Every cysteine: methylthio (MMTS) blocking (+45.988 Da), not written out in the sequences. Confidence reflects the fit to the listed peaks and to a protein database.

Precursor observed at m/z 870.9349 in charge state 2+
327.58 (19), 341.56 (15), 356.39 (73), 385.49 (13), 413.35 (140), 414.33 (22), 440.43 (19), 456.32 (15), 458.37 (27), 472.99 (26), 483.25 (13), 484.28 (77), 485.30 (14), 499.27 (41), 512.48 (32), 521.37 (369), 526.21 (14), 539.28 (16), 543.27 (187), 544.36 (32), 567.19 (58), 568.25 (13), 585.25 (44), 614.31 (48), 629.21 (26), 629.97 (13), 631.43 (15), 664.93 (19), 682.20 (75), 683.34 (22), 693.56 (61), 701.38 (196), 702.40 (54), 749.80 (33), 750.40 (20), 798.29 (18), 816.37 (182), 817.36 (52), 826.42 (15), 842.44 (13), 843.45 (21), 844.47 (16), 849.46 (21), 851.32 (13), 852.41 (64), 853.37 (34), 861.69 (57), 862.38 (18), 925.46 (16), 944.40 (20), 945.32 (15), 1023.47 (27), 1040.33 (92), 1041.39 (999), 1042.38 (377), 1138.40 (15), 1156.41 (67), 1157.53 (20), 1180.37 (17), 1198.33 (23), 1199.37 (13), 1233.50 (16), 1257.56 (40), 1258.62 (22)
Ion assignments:
y(5)+ 543.27
y(6)+ 614.31
y(7)+ 701.38
y(8)+ 816.37
y(9)+ 944.40
y(9)++ 472.99
y(10)+ 1041.39
y(10)++ 521.37
y(11)+ 1156.41
y(12)+ 1257.56
y(12)++ 629.21
y(14)++ 693.56
y(15)++ 749.80
b(4)+ 413.35
b(5)+ 484.28
b(6)+ 585.25
b(10)+ 1040.33
b(12)+ 1198.33
b(6)-H2O+ 567.19
b(7)-H2O+ 682.20
b(4)+ iso1 414.33
b(5)+ iso1 485.30
y(5)+ iso1 544.36
y(7)+ iso1 702.40
y(8)+ iso1 817.36
y(9)+ iso1 945.32
y(10)+ iso1 1042.38
y(11)+ iso1 1157.53
b(12)+ iso1 1199.37
y(12)+ iso1 1258.62
Rank 1: (-17.03)-QMLGATDPKDSAPGTIR, 0.99
Mods: cyclisation to pyroglutamate on the N-terminus
Molecular formula: C73H121N21O26S
Calculated mass: 1739.8512 Da
Precursor mass error: +2.3 ppm
Neutral mass: 1739.855 Da
Residues the ladder does not order: Q1-M2, P13-R17

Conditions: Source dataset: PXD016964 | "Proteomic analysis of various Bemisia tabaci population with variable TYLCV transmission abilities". Sample: Bemisia tabaci. Sample details: material: whole adult insects; medium: cotton seedlings. Digested with trypsin. The instrument used was LTQ Orbitrap Velos. Fragment masses are of low resolution, good to about 0.5 m/z.